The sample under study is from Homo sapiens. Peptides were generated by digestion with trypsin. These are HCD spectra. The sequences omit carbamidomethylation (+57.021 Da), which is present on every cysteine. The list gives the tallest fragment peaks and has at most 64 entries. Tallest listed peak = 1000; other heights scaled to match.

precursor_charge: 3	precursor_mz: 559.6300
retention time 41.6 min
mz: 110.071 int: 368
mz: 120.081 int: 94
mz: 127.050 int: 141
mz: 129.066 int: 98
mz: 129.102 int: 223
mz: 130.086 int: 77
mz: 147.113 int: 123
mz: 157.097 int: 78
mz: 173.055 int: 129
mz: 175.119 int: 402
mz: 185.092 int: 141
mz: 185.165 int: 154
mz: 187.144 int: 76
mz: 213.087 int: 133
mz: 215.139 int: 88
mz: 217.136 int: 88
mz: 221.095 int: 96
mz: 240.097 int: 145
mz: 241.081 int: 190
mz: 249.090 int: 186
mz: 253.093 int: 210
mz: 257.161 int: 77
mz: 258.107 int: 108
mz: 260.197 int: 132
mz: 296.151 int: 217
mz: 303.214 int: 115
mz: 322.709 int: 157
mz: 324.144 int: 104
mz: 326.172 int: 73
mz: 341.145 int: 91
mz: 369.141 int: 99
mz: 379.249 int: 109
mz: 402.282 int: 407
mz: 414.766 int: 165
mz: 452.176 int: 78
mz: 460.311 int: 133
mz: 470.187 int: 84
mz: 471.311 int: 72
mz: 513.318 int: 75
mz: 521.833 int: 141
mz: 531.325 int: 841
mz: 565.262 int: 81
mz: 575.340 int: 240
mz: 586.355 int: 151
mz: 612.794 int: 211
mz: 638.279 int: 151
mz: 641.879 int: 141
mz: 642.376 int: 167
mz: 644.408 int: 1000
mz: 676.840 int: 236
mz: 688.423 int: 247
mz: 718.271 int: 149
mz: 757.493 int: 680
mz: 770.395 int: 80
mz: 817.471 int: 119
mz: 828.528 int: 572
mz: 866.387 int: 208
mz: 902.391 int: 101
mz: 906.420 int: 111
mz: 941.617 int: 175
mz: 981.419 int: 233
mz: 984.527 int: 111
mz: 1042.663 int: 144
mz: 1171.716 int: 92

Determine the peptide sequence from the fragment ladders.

A precursor at m/z 559.6300 with charge 3+ means a neutral mass of 1675.868 Da.

Series: y; read from: C-terminus; start: water plus a proton (19.018):
y1 175.119: +156.101 = R
y2 303.214: +128.095 = K
y3 402.282: +99.068 = V
y4 531.325: +129.043 = E
y5 644.408: +113.083 = L/I
y6 757.493: +113.085 = L/I
y7 828.528: +71.035 = A
y8 941.617: +113.089 = L/I
y9 1042.663: +101.046 = T
Subtract the last y ion from the whole peptide (MH+): 634.21 = residues left unassigned

The steps fix <634.21>TLALLEVKR, where a mass stands for residues that they leave open. Mass does not tell L from I, so L stands for either.

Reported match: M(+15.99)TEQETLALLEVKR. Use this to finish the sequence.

- M(+15.99)TEQE: calculated 634.227, observed 634.21
The whole peptide comes to 1675.881 Da, against 1675.868 measured.

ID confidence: fairly confident, 90%
Peak identities: 644.41 [y5+], 531.33 [y4+], 757.49 [y6+], 828.53 [y7+], 402.28 [y3+], 175.12 [y1+], 249.09 [b2+], 941.62 [y8+], 414.77 [y7++], 322.71 [y5++], 586.36 [y10++], 718.27 [b6-H2O+], 240.10 [int(EQ-H2O)], 1042.66 [y9+], 185.09 [b2-CH4SO+], 521.83 [y9++], 303.21 [y2+], 379.25 [y6++], 258.11 [int(EQ)], 902.39 [b8-H2O+], 221.10 [a2+], 215.14 [int(TL)], 257.16 [y4-H2O++], 187.14 [int(TL-CO)], 513.32 [y4-H2O+], 471.31 [y8++]
Probably co-isolated: GDEELDSLIK [z=2] - 147.11 [y1+], 173.06 [b2+], 260.20 [y2+], 460.31 [y4+], 575.34 [y5+], 688.42 [y6+], 817.47 [y7+]